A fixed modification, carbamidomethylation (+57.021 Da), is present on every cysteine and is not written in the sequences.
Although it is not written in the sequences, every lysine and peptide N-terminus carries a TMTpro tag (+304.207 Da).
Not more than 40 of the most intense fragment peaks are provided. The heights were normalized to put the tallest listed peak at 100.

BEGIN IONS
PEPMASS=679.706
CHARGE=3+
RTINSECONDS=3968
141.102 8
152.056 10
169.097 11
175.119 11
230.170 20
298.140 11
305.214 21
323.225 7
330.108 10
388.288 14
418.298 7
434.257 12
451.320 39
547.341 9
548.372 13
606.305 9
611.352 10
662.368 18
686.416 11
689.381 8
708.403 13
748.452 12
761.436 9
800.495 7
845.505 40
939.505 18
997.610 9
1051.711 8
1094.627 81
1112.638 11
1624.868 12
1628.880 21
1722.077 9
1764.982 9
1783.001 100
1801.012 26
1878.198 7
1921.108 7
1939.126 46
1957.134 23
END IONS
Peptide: ELPRPGAS[+79.9663]PPAEK (almost certain, 99%)
Mods: phosphorylation on S8
Elemental formula: C75[13C]14H148N19[15N]4O28P
Theoretical neutral mass: 2036.0953 Da
Matched intensity: 32%
Precursor neutral mass: 2036.096 Da
Peak assignments: y1 451.320, y4 748.452, y5 845.505, b1 434.257, b2 547.341, b4 800.495, b8-98 1094.627, internal PAE 298.140, intact tag 305.214

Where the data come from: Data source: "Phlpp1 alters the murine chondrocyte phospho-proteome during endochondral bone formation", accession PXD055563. This sample is of Mus musculus origin. Sample details: material: chondrocytes; extract: phosphopeptide enriched (Fe-NTA); fraction: 09. The proteins underwent trypsin digestion. Instrument used: Orbitrap Fusion Lumos.